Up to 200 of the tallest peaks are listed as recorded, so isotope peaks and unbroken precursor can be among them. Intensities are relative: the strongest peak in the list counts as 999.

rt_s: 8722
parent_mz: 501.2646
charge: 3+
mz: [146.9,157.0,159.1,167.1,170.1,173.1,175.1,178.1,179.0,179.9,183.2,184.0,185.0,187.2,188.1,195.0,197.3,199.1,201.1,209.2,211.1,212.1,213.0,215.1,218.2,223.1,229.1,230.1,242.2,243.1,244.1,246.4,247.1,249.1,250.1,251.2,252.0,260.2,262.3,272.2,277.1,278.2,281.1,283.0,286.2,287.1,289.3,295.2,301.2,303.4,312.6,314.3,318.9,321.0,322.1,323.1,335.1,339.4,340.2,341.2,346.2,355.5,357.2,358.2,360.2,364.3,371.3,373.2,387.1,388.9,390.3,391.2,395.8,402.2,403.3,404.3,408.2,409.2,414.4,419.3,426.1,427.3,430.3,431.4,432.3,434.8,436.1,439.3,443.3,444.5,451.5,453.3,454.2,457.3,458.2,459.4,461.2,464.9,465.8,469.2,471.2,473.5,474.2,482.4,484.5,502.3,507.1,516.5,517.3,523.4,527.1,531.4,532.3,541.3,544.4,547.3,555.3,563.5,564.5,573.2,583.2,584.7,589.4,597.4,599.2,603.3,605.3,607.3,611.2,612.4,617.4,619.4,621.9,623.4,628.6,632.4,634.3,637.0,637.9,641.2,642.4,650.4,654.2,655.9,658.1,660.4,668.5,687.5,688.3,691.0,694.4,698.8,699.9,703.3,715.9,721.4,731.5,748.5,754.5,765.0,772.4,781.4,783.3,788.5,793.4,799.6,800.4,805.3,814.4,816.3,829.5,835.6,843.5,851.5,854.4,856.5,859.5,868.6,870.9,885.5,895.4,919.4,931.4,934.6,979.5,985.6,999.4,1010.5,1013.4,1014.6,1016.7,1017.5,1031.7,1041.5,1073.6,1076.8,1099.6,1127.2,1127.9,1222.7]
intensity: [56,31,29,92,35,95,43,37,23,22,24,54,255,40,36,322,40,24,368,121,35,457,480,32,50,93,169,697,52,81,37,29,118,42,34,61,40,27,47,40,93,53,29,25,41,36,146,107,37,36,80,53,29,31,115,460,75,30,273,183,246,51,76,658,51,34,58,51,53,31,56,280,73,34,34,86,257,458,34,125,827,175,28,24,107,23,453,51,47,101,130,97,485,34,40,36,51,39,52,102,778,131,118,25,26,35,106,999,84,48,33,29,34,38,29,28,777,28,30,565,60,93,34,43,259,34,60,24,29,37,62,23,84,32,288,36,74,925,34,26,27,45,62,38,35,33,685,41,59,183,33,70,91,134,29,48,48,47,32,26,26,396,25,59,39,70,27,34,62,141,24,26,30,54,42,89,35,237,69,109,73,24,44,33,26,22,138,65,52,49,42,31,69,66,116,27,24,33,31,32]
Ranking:
- DNQIYSIIEHAAK - confident, 99%
Formula: C66H104N18O22; Calculated mass: 1500.7573 Da; Mass error: +9.8 ppm; Explained intensity: 45%; Bond coverage: 10 of 12; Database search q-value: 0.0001
Fragment annotation: y9²⁺ 516.5; y11²⁺ 637.0; y4 426.1; b4 471.2; y5 555.3; b2 230.1; y6 668.5; b3 358.2; y10²⁺ 573.2; b4-NH3 454.2; b2-NH3 213.0; b2-H2O 212.1; y7 781.4; y7²⁺ 391.2; b3-H2O 340.2; y4-H2O 408.2; y8 868.6; y3 289.3; b6-H2O 703.3; b4-H2O 453.3; y2 218.2

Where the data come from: Organism: Leishmania donovani. The sample: strain: HU3; material: promastigote cells; time: mid-logarithmic growth phase; medium: RPMI with 10% fetal bovine serum and hemin. Proteins were cut into peptides with trypsin. Spectrometer: LTQ Orbitrap Velos. Fragment masses are of low resolution, good to about 0.5 m/z.